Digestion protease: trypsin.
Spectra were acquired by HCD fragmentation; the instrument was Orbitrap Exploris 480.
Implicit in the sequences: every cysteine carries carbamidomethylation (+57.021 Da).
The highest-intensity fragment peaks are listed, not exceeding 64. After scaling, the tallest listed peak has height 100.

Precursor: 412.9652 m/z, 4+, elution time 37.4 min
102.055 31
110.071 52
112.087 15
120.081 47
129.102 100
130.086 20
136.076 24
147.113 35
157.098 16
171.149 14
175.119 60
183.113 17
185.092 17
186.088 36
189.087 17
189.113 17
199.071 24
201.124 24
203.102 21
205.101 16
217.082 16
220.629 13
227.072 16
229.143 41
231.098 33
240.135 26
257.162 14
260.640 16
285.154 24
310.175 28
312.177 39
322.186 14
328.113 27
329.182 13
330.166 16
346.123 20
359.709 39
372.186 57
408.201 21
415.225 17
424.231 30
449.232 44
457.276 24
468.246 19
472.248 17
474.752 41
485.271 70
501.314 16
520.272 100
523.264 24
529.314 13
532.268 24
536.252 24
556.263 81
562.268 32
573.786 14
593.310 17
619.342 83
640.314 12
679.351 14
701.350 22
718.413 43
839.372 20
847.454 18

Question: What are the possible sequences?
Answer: KQDITDTEVVAHHR 99%

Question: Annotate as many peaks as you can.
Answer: [(102.055, "E immonium"), (110.071, "H immonium"), (112.087, "R-NH3 immonium"), (120.081, "b2-H2O++"), (175.119, "y1"), (189.087, "internal-TD-CO"), (199.071, "internal-TD-H2O"), (203.102, "internal-TE-CO"), (217.082, "internal-TD"), (231.098, "internal-TE"), (240.135, "b2-NH3"), (257.162, "b2"), (260.640, "y4++"), (310.175, "y5++"), (312.177, "y2"), (328.113, "internal-DTE-H2O"), (330.166, "internal-DIT"), (346.123, "internal-DTE"), (359.709, "y6++"), (372.186, "b3"), (415.225, "y7-H2O++"), (424.231, "y7++"), (449.232, "y3"), (457.276, "a4"), (468.246, "b4-NH3"), (474.752, "y8++"), (485.271, "b4"), (520.272, "y4"), (523.264, "y9-H2O++"), (532.268, "y9++"), (573.786, "y10-H2O++"), (619.342, "y5"), (701.350, "b6"), (718.413, "y6"), (847.454, "y7")]

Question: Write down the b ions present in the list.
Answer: b2, b3, b4 and b6.

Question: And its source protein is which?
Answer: Transmembrane protein (RL0538, Q1MLX1, Rhizobium johnstonii), residues 40 to 53; number of other genes with the same peptide: 14.

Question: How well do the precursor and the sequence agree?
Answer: Using the theoretical m/z of 412.9655, one obtains an error of -0.7 ppm.